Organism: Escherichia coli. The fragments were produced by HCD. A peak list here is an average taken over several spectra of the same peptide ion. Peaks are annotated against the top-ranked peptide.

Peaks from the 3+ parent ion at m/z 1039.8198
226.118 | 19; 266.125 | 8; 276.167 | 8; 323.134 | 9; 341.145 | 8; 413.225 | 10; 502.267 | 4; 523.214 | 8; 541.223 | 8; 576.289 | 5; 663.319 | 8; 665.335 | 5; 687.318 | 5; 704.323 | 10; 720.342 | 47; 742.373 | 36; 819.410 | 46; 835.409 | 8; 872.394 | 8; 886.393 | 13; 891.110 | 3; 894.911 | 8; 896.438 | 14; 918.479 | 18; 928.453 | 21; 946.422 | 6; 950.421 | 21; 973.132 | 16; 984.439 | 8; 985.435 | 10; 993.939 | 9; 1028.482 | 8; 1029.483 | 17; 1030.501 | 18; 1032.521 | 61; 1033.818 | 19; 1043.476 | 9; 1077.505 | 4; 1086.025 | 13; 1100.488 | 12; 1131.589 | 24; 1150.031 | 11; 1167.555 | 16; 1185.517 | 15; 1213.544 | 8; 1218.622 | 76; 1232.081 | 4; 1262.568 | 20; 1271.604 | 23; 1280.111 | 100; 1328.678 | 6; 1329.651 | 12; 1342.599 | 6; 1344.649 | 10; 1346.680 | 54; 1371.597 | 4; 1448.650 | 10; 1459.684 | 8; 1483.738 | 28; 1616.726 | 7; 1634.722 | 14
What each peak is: y_2 +TR 276.167 | y_3 +H 413.225 | y_4 +Y 576.289 | y_5 +S 663.319 | y_6 +G 720.342 | y_7 +V 819.410 | y_8 +V 918.479 | y_9 +N 1032.521 | y_10 +V 1131.589 | y_11 +S 1218.622 | y_12 +Q 1346.680 | y_13 +H 1483.738 | y_13++ 742.373 | y_14++ +W 835.409 | y_15++ +W 928.453 | y_17++ +SD 1029.483 | y_18++ +L 1086.025 | y_19++ +Y 1167.555 | y_21++ +PQ 1280.111 | y_24+++ +N(+0.98)DK 973.132 | b_13 1634.722 | b_14++ +H 886.393 | b_15++ +Q 950.421 | b_16++ +S 993.939 | b_17++ +V 1043.476 | b_18++ +N 1100.488 | b_19++ +V 1150.031 | y_12-H2O 1328.678 | y_12-NH3 1329.651 | y_12-NH3++ 665.335 | y_18-NH3++ 1077.505 | b_5-H2O 541.223 | p-H2O+++ 1033.818 | int(PQ) 226.118 | int(HQ) 266.125 | int(PQYL) 502.267 | int(PQYLSD) 704.323
Interpretation: AEN(+0.98)DKPQYLSDWWHQSVNVVGSYHTR [99%]
Modified residues: deamidation on N3; Matched intensity: 77%; Bond coverage: 19 of 25; Stretches of unproven order: A1-E2, N3-K5, P6-Q7, S10-D11, T25-R26